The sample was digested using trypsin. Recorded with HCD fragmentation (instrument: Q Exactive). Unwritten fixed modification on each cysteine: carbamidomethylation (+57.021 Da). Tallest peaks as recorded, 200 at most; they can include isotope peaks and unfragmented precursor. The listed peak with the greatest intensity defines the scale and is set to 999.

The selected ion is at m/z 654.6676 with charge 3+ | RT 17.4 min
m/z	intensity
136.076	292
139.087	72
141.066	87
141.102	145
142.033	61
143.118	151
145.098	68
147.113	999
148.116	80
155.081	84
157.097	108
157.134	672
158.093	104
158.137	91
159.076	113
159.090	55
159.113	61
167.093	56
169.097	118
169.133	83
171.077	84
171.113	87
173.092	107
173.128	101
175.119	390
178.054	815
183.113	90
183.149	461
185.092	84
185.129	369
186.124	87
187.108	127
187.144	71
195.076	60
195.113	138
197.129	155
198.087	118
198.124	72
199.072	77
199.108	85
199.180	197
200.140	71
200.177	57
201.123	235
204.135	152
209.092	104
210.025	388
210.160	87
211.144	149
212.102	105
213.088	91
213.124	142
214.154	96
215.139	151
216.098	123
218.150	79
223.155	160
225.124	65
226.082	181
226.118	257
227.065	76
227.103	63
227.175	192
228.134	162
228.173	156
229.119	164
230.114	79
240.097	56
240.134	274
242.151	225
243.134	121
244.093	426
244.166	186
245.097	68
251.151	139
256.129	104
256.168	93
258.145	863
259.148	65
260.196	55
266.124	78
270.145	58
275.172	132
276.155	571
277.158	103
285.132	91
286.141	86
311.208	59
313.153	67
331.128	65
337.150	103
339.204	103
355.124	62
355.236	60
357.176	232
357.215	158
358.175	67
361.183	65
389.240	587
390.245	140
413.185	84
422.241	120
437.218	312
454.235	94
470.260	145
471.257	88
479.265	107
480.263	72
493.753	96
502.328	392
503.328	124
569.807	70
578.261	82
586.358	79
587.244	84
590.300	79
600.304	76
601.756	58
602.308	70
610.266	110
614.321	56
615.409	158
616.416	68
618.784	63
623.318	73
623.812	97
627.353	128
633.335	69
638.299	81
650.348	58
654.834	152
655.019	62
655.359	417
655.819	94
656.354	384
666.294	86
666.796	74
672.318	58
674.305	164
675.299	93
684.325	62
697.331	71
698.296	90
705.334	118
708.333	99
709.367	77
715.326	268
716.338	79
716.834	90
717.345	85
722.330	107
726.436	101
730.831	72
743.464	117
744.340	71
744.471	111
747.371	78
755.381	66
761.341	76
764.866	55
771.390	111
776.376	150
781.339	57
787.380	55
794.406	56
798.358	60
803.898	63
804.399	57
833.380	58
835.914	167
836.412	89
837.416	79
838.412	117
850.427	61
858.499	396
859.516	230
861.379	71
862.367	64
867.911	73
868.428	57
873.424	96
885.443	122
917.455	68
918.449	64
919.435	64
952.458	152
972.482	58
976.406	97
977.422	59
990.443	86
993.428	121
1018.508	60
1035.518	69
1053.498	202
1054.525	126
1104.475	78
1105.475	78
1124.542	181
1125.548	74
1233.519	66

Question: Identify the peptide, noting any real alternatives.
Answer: KVENEDM(+15.99)NKDQILLEK
Match probability: 99%

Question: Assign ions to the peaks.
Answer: y1 at 147.113, y1 isotope at 148.116, a2 at 200.177, b2-H2O at 210.160, b2-NH3 at 211.144, b2 at 228.173, y2-H2O at 258.145, y2-H2O isotope at 259.148, y2 at 276.155, y2 isotope at 277.158, b3-H2O at 339.204, QIL internal at 355.236, DQI internal at 357.176, b3 at 357.215, NKD internal at 358.175, y3 at 389.240, y3 isotope at 390.245, b4-NH3 at 454.235, DQIL internal at 470.260, b4 at 471.257, y4 at 502.328, y4 isotope at 503.328, b5 at 600.304, b10-NH3(2+) at 601.756, b10(2+) at 610.266, y5 at 615.409, y5 isotope at 616.416, parent-CH4SO(3+) at 633.335, b11(2+) at 674.305, b6-NH3 at 698.296, b6 at 715.326, b12-NH3(2+) at 722.330, y6-NH3 at 726.436, b12(2+) at 730.831, y6 at 743.464, y6 isotope at 744.471, b13(2+) at 787.380, y14-CH4SO(2+) at 835.914, y14-CH4SO(2+) isotope at 836.412, y7 at 858.499, b7 at 862.367, y14(2+) at 867.911, y15(2+) at 917.455, b8 at 976.406